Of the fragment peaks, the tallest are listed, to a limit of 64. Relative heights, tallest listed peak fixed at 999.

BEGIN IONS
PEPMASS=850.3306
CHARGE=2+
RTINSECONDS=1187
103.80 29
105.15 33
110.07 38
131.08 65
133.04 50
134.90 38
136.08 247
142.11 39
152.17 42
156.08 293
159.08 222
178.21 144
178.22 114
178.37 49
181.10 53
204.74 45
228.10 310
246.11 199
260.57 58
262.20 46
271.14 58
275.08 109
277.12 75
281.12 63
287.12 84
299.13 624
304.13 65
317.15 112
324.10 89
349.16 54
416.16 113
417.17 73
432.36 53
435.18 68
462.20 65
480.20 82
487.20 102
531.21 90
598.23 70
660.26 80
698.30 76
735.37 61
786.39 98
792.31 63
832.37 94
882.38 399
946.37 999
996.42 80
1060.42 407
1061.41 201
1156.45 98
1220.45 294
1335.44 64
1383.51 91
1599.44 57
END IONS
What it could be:
#1 SASAYC(+57.02)NPSM(+15.99)QAEMH (99%)
Modified residues: carbamidomethylation on C6 and oxidation on M10; Calculated monoisotopic mass: 1698.6436 Da; Precursor mass error: +1.8 ppm; Explained intensity: 77%; Cleavages seen: 10 of 14; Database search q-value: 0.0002; Measured neutral mass: 1698.647 Da; Termini: one end was not made by the enzyme; Stretches of unproven order: S1-A2, P8-Q11
Fragment ions: 110.07 [immonium H], 131.08 [a2], 133.04 [immonium C(cam)], 136.08 [immonium Y], 156.08 [y1], 159.08 [b2], 228.10 [b3-H2O], 246.11 [b3], 275.08 [int(C(+57.02)N)], 287.12 [y2], 299.13 [b4-H2O], 317.15 [b4], 324.10 [int(YC(+57.02))], 416.16 [y3], 462.20 [b5-H2O], 480.20 [b5], 487.20 [y4], 531.21 [int(PSM(+15.99)QA)], 598.23 [y5-NH3], 660.26 [int(PSM(+15.99)QAE)], 882.38 [y8-CH4SO], 946.37 [y8], 996.42 [y9-CH4SO], 1060.42 [y9], 1061.41 [y9 M+1], 1156.45 [y10-CH4SO], 1220.45 [y10], 1383.51 [y11]

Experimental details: Sample details: run type: standard; material: synthetic tryptic peptide pool. The peptide ions were fragmented by HCD; the mass spectrometer was Orbitrap Fusion ETD. Source: synthetic peptides.